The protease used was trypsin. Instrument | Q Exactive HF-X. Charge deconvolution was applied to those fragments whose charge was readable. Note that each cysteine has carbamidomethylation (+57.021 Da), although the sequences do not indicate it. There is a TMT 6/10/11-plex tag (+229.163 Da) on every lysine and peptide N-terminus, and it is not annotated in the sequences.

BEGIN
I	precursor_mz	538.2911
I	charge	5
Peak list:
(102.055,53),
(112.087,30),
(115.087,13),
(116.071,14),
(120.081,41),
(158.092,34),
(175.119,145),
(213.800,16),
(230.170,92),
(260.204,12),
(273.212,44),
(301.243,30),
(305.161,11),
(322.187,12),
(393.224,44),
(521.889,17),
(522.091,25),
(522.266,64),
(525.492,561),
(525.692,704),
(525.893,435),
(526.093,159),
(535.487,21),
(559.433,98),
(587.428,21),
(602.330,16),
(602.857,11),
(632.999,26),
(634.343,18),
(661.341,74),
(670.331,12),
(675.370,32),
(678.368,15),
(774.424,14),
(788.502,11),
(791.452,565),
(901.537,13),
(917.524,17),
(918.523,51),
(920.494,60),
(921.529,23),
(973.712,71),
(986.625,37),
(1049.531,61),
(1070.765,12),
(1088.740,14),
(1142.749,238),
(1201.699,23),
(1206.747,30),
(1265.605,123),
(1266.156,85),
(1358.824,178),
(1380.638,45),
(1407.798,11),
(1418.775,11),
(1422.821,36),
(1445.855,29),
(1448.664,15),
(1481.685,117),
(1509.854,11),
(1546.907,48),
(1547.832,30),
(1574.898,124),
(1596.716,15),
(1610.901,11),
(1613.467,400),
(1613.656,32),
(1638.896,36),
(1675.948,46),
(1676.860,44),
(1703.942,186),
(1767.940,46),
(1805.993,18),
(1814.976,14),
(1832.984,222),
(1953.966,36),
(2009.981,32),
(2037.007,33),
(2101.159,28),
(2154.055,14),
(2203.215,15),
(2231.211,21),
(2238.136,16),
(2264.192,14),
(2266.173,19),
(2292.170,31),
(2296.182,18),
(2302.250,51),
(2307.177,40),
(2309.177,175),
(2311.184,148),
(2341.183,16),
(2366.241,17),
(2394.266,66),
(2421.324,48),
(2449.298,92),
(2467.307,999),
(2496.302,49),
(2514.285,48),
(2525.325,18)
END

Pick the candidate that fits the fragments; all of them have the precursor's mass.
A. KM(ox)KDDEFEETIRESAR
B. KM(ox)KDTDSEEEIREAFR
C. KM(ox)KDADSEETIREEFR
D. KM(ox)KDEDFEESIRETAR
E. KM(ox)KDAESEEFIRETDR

B - KM(ox)KDTDSEEEIREAFR. Count the b and y ions that match: 6 for A, 21 for B, 8 for C, 6 for D and 6 for E.

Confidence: 0.99
Annotation: 102.055 imm(E) | 112.087 imm(R-NH3) | 120.081 imm(F) | 158.092 y1-NH3 | 175.119 y1 | 230.170 cleaved tag | 305.161 y2-NH3 | 322.187 y2 | 393.224 y3 | 522.266 y4 | 525.492 p-CH4SO^5 | 525.692 p-CH4SO^5 isotope | 525.893 p-CH4SO^5 2nd isotope | 526.093 p-CH4SO^5 3rd isotope | 559.433 a1 | 587.428 b1 | 632.999 b10+++ | 661.341 y5-NH3 | 678.368 y5 | 774.424 y6-NH3 | 791.452 y6 | 920.494 y7 | 1049.531 y8 | 1142.749 b4-CH4SO | 1206.747 b4 | 1265.605 y10 | 1358.824 b6-CH4SO | 1380.638 y11 | 1422.821 b6 | 1445.855 b7-CH4SO | 1481.685 y12 | 1509.854 b7 | 1574.898 b8-CH4SO | 1596.716 y13 | 1610.901 a8 | 1638.896 b8 | 1703.942 b9-CH4SO | 1767.940 b9 | 1832.984 b10-CH4SO | 1953.966 y14 | 2037.007 y15-CH4SO | 2231.211 b13-CH4SO | 2302.250 b14-CH4SO | 2366.241 b14 | 2496.302 b15-NH3